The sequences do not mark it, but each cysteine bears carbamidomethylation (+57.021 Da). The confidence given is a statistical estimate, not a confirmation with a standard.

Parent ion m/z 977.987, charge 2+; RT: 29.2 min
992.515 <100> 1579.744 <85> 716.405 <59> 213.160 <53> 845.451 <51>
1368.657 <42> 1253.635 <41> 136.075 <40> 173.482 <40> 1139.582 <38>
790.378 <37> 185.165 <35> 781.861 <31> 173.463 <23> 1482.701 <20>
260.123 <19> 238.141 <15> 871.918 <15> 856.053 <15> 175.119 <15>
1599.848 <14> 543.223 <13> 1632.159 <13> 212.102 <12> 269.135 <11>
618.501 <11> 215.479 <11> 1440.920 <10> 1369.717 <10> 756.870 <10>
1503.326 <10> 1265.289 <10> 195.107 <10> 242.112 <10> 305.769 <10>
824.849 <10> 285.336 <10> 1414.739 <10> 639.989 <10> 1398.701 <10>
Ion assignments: {"y1 +R": 175.119, "y5": 716.405, "y6 +E": 845.451, "y7 +F": 992.515, "y8 +F": 1139.582, "y9 +N": 1253.635, "y10 +D": 1368.657, "y11 +N": 1482.701, "y12 +P": 1579.744, "y12²⁺": 790.378, "y13²⁺ +Y": 871.918, "b2 +VL": 213.160, "y12-NH3²⁺": 781.861, "a2": 185.165, "int PN": 212.102, "Imm-Y": 136.075}
Top candidate: VLYPNDNFFEGK[GG]ELR, probability 99%
Modified residues: a diglycine remnant of ubiquitin on K12
Formula: C89H131N23O27
Theoretical neutral mass: 1953.9585 Da
Explained intensity: 68%
Bond coverage: 10 of 14
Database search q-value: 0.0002
Residues whose order the peaks leave open: V1-L2, G11-L14

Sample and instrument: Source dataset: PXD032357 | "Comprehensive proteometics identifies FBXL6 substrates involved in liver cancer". Organism: Mus musculus. Sample details: material: liver tissue; health: hepatocellular carcinoma. The protein sample was treated with trypsin for digestion. Note that the data were acquired on Orbitrap Fusion with HCD fragmentation.